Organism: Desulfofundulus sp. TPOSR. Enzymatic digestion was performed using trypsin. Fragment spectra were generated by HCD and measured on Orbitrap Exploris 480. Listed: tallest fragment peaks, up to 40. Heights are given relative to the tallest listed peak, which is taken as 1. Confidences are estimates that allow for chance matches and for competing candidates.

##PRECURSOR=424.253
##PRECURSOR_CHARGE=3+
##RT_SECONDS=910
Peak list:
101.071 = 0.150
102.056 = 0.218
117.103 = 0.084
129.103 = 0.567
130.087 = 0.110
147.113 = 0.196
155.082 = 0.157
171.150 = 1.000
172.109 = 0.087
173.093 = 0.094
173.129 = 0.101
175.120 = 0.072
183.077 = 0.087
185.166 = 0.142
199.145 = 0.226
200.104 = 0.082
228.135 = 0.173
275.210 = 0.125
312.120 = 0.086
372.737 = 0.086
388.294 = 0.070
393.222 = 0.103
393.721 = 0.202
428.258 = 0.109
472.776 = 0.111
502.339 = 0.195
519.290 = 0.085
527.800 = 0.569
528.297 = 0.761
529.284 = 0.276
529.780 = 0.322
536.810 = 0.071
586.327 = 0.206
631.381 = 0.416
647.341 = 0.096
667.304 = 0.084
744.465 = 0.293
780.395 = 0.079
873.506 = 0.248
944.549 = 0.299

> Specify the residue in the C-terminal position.
Lysine (K).

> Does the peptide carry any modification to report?
No.

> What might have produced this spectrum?
- VVQAEIENLKK | confident

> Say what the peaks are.
Imm-Q at 101.071 | Imm-E at 102.056 | y1-H2O+ at 129.103 | y1-NH3+ at 130.087 | y1+ at 147.113 | a2+ at 171.150 | internal QA-CO at 172.109 | b2+ at 199.145 | internal QA at 200.104 | internal VQ at 228.135 | y2+ at 275.210 | y6++ at 372.737 | y3+ at 388.294 | y8++ at 472.776 | y4+ at 502.339 | y9-H2O++ at 527.800 | y9-NH3++ at 528.297 | y9++ at 536.810 | y5+ at 631.381 | y6+ at 744.465 | y7+ at 873.506 | y8+ at 944.549

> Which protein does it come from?
NADPH-dependent glutamate synthase (gltA, A0A6N7ISL5, Desulfofundulus thermobenzoicus), residues 199 to 209; number of other genes with the same peptide: 1.

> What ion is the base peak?
The signal at m/z 171.150 corresponds to a2+, namely the first 2 residues (VV), charge 1+, minus CO.